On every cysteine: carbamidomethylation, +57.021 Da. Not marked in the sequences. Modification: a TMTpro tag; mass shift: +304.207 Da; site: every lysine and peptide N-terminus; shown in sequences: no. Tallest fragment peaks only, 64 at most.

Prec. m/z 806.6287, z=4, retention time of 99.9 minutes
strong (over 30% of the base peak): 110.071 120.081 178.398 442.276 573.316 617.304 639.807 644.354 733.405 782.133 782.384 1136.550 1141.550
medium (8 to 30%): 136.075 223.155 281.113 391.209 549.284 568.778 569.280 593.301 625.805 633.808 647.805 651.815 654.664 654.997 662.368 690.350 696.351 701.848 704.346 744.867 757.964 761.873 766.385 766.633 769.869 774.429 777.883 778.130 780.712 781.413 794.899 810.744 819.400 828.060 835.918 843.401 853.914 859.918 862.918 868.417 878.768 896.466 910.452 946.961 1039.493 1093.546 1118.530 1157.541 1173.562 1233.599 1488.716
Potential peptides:
1) EDLAYM[+15.9949]NHIMVSVS[+79.9663]PPEEHAMPIGR (favoured)
2) EDLAYMNHIM[+15.9949]VSVS[+79.9663]PPEEHAMPIGR (outside chance)
Protein match: Transcription factor ETV6 (ETV6, P41212)
Peak annotations, assuming the first: immonium H at 110.071, immonium Y at 136.075, y7 2+ at 391.209, y4 at 442.276, b2 at 549.284, y10 2+ at 568.778, y10 2+ isotope at 569.280, y5 at 573.316, y11 2+ at 617.304, y6 at 644.354, b8 2+ at 647.805, y12-H3PO4 2+ at 651.815, b3 at 662.368, b9 2+ at 704.346, b4 at 733.405, y14-H3PO4 2+ at 744.867, b10 2+ at 769.869, y7 at 781.413, p-H3PO4 4+ at 782.133, p-H3PO4 4+ isotope at 782.384, b11 2+ at 819.400, b12-H2O 2+ at 853.914, y16-H3PO4 2+ at 859.918, b12 2+ at 862.918, b5 at 896.466, y8 at 910.452, b14-H3PO4 2+ at 946.961, y9 at 1039.493, b7-CH4SO at 1093.546, y10-H2O at 1118.530, y10 at 1136.550, b7 at 1157.541, y11 at 1233.599, y14-H3PO4 at 1488.716

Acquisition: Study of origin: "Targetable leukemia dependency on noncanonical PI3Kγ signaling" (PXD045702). Sample source (organism): Homo sapiens. Urea lysis, reduction/alkylation, LysC/trypsin digestion, TMTpro-18plex labelling, Fe-NTA phosphopeptide enrichment (mini-phos), StageTip desalting; nanoLC on Accucore C18 column, Orbitrap Fusion Lumos with FAIMSpro, high-resolution MS2. Recorded for this sample: extract: phosphopeptide enrichment (Fe-NTA). Cleaved with trypsin. Tandem mass spectra were obtained on Orbitrap Fusion Lumos by means of HCD fragmentation.